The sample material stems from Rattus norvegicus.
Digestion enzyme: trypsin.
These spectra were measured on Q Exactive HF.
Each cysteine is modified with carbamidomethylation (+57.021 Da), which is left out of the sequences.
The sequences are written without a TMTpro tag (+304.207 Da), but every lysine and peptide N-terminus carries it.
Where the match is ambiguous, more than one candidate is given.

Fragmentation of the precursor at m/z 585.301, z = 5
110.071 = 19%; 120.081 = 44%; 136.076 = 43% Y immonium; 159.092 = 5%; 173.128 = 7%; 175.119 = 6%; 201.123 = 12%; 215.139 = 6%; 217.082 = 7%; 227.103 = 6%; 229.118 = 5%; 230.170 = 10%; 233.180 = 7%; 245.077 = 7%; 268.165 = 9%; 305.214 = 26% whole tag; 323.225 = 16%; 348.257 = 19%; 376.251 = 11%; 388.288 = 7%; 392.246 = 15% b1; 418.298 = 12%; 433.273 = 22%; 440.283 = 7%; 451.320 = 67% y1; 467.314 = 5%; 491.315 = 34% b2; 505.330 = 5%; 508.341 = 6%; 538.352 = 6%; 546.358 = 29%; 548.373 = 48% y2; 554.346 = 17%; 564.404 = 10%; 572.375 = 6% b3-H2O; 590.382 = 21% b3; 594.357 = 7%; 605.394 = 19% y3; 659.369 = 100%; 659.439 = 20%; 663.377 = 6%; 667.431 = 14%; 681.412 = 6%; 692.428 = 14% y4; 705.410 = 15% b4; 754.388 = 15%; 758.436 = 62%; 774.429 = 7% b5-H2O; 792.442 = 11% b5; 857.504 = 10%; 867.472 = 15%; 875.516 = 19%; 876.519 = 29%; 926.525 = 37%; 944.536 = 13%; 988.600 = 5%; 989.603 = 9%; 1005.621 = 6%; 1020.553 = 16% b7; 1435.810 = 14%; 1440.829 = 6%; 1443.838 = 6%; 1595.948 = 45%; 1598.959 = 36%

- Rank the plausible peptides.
  SVVDSLDIESMTIEDEYSGPK, 99%

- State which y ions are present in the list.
  y1, y2, y3 and y4.

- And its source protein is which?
  Serine/threonine-protein phosphatase 5 (Ppp5c, P53042), residues 160 to 180 (not unique: other genes encoding it, 1).